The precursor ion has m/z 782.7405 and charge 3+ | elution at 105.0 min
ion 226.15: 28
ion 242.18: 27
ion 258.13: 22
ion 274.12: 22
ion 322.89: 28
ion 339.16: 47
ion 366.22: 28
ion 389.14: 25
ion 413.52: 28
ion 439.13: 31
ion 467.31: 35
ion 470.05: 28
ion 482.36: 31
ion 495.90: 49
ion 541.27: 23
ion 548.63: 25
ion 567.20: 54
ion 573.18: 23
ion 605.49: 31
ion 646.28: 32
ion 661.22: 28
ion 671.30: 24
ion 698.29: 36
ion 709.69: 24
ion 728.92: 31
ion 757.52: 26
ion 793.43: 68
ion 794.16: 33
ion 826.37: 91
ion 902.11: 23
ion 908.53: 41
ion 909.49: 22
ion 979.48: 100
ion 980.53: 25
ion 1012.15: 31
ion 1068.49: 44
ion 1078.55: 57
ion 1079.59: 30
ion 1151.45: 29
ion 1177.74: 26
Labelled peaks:
b2 226.15
y2-H2O 258.13
b3 339.16
y3 389.14
y5-H2O or a5 541.27
y6 646.28
b6 698.29
y7 793.43
b7 826.37
y8 908.53
y8+i 909.49
y9 979.48
y9+i 980.53
b9 1068.49
y10 1078.55
y10+i 1079.59
b10-H2O 1151.45
y11 1177.74
Leading candidate: PQITEEQLETVVADFSGLLEK 99%
Error: -0.2 ppm; Cleavages seen: 12 of 20; Precursor neutral mass: 2345.200 Da; Order taken from the database: P1-Q2, T4-E6, L8-E9, S16-L18, L19-K21

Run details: The peptides come from proteins digested with trypsin. Fragmentation mode: HCD. MS2 resolution: low (0.5 m/z tolerance).